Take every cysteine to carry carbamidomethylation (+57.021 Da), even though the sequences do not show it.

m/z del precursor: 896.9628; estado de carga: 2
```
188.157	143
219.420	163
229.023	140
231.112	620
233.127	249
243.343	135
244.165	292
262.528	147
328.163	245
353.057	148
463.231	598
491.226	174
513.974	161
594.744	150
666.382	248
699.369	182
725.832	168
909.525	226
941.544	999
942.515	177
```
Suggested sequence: [Delta:H(2)C(2)]-FGPYYTEPVIAGLDPK - tentative
Measured neutral mass: 1791.911 Da
Marked peaks: b2 231.11, a4 463.23, y2 244.17, b3 328.16, y9 909.53, b4 491.23

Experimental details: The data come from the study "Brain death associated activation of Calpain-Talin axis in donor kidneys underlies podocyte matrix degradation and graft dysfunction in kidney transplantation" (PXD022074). The sample originates from Homo sapiens. Proteins were cut into peptides with trypsin. The instrument in this experiment was Q Exactive HF.